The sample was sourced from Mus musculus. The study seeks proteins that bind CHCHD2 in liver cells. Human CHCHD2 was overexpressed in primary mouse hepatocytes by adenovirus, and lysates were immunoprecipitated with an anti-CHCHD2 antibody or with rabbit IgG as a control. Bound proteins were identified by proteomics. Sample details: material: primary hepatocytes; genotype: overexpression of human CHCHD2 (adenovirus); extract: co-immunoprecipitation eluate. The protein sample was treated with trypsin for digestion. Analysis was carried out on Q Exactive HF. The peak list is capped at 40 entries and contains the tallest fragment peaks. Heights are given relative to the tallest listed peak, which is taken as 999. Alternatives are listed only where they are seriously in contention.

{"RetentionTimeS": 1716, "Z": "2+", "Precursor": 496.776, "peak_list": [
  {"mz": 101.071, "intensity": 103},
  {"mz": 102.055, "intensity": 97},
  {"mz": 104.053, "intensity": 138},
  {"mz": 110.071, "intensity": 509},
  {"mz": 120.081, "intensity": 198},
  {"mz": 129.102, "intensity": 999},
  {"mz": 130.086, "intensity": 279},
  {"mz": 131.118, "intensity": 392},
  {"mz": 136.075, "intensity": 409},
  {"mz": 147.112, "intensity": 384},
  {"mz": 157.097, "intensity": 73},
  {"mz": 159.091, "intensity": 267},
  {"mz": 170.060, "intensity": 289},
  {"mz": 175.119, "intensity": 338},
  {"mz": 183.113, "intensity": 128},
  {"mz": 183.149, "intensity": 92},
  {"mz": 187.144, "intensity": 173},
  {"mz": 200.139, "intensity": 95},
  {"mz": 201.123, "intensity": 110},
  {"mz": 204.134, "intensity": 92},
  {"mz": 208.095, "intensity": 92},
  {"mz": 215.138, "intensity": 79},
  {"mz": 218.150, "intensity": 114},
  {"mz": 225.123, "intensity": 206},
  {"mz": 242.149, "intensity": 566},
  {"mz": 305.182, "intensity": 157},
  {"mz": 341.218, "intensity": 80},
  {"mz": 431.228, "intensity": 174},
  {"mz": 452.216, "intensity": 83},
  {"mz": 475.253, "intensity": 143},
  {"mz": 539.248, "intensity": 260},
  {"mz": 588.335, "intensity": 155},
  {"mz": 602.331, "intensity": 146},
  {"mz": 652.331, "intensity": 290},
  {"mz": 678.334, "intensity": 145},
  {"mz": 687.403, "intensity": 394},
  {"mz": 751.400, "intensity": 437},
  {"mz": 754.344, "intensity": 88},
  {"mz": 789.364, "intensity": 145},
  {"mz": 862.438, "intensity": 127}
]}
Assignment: IQVLSM[+15.9949]TGK
Chance of being right: 99%
Monoisotopic mass: 991.5372 Da
Intensity explained: 56%
Bond coverage: 7 of 8
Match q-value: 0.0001
Measured neutral mass: 991.537 Da
Residues the ladder does not order: I1-Q2
Annotation: 147.112: y_1; 204.134: y_2; 305.182: y_3; 452.216: y_4; 539.248: y_5; 652.331: y_6; 751.400: y_7; 242.149: b_2; 341.218: b_3; 129.102: y_1-H2O; 130.086: y_1-NH3; 475.253: y_5-CH4SO; 588.335: y_6-CH4SO; 687.403: y_7-CH4SO; 862.438: y_8-NH3; 431.228: y_8-H2O++; 225.123: b_2-NH3; 101.071: immonium Q; 104.053: immonium M